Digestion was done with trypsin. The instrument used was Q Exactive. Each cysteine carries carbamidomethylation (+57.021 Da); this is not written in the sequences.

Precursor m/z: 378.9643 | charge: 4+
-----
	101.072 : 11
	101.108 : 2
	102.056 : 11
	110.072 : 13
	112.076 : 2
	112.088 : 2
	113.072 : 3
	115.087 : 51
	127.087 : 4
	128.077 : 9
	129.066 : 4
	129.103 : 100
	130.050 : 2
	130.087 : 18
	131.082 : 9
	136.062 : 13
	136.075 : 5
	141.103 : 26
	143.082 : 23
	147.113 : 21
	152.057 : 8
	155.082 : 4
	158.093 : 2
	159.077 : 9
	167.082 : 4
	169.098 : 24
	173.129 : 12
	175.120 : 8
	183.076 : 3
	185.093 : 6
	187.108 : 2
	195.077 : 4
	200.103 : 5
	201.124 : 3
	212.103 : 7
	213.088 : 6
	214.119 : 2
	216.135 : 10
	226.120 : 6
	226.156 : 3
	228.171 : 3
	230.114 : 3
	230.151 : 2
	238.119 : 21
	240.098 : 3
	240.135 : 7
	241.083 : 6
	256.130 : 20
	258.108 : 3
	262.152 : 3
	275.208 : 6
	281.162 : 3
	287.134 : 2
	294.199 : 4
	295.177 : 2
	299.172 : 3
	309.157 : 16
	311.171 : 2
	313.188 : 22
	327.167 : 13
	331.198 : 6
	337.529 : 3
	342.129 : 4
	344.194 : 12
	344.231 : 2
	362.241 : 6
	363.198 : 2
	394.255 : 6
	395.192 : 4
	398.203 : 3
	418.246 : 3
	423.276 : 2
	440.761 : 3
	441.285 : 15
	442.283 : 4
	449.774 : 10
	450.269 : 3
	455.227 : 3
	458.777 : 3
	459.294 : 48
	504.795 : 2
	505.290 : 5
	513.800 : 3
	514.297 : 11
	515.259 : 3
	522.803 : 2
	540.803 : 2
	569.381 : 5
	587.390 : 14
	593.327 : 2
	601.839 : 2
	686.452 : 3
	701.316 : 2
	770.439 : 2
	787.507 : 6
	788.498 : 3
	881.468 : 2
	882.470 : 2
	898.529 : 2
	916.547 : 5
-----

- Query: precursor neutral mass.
  Mass (neutral) 1511.828 Da, computed as (m/z − 1.00728) × 4.

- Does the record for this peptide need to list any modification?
  No reportable modification.

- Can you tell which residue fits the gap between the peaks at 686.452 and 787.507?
  Here the gap is 101.055, a match for threonine (T) with its residue mass of 101.048.

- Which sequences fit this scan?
  AAPASAQETVKPSKK
Assignment confidence: firm, 99%

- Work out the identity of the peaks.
  Imm-Q at 101.07; Imm-K at 101.11; Imm-E at 102.06; a(2) at 115.09; y(1)-H2O at 129.10; y(1)-NH3 at 130.09; b(2) at 143.08; y(1) at 147.11; int. ASA-H2O at 212.10; int. ASA at 230.11; y(4) 2+ at 230.15; int. PAS-H2O at 238.12; b(3) at 240.14; int. PAS at 256.13; y(2) at 275.21; int. SAQ at 287.13; y(5) 2+ at 294.20; int. KPS-H2O at 295.18; b(4) at 311.17; int. KPS at 313.19; int. APAS at 327.17; y(3)-H2O at 344.23; y(3) at 362.24; y(7) 2+ at 394.26; b(5) at 398.20; y(4)-H2O at 441.29; y(8)-H2O 2+ at 449.77; y(8)-NH3 2+ at 450.27; int. PASAQ at 455.23; y(8) 2+ at 458.78; y(4) at 459.29; y(9)-H2O 2+ at 513.80; y(9)-NH3 2+ at 514.30; y(9) 2+ at 522.80; y(5)-H2O at 569.38; y(5) at 587.39; y(11)-NH3 2+ at 593.33; y(11) 2+ at 601.84; y(6) at 686.45; y(7) at 787.51; y(8)-H2O at 898.53; y(8) at 916.55

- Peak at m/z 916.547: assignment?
  The ion y(8) gives the peak at m/z 916.547; it corresponds to the last 8 residues (ETVKPSKK), charge 1+.

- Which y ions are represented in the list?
  y1, y2, y3, y4, y5, y6, y7, y8, y9 and y11.

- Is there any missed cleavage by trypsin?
  Missed after K14; count 1.

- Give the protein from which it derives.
  GYF domain-containing protein (NCU09657, Q7S266), residues 1034 to 1048.